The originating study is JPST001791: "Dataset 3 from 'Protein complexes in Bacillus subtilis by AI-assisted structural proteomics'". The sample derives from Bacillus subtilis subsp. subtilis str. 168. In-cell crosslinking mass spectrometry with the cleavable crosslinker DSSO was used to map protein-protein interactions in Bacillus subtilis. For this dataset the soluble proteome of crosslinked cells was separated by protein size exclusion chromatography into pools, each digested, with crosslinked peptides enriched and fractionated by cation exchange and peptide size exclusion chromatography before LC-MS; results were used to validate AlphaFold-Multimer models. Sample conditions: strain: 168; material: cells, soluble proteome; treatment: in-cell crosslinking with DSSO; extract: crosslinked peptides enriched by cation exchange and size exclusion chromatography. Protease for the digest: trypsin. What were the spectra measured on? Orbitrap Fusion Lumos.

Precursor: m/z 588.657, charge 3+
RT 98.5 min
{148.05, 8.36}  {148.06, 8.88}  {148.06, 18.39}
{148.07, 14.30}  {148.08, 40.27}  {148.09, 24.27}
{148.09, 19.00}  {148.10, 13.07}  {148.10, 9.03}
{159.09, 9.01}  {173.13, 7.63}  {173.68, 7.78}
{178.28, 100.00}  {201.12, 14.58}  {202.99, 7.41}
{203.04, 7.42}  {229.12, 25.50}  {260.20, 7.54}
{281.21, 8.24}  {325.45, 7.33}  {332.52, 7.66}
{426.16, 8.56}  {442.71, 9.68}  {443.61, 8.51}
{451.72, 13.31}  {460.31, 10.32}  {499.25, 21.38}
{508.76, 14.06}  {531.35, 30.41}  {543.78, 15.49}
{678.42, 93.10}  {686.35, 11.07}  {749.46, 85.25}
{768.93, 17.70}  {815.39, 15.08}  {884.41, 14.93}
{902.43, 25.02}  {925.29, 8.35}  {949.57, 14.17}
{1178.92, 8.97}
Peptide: VEWSLAESLAFASILK 99%
Mods: none; Elemental formula: C83H130N18O24; Monoisotopic mass: 1762.9505 Da; Share of listed intensity explained: 45%; Protein: 2-oxoglutarate dehydrogenase E1 component (odhA, P23129); Protein positions: 595-610; Protein's organism: Bacillus subtilis; Observed mass: 1762.949 Da; Stretches of unproven order: V1-E2, W3-A6, S13-I14, L15-K16
What each peak is:
{148.05, 8.36} [n/a]  {148.06, 8.88} [n/a]  {148.06, 18.39} [n/a]
{148.07, 14.30} [n/a]  {148.08, 40.27} [n/a]  {148.09, 24.27} [n/a]
{148.09, 19.00} [n/a]  {148.10, 13.07} [n/a]  {148.10, 9.03} [n/a]
{159.09, 9.01} [immonium W]  {173.13, 7.63} [n/a]  {173.68, 7.78} [n/a]
{178.28, 100.00} [n/a]  {201.12, 14.58} [a2]  {202.99, 7.41} [n/a]
{203.04, 7.42} [n/a]  {229.12, 25.50} [b2]  {260.20, 7.54} [y2]
{281.21, 8.24} [n/a]  {325.45, 7.33} [n/a]  {332.52, 7.66} [n/a]
{426.16, 8.56} [n/a]  {442.71, 9.68} [n/a]  {443.61, 8.51} [n/a]
{451.72, 13.31} [n/a]  {460.31, 10.32} [y4]  {499.25, 21.38} [n/a]
{508.76, 14.06} [n/a]  {531.35, 30.41} [y5]  {543.78, 15.49} [n/a]
{678.42, 93.10} [y6]  {686.35, 11.07} [b6]  {749.46, 85.25} [y7]
{768.93, 17.70} [n/a]  {815.39, 15.08} [b7]  {884.41, 14.93} [b8-H2O]
{902.43, 25.02} [b8]  {925.29, 8.35} [n/a]  {949.57, 14.17} [y9]
{1178.92, 8.97} [n/a]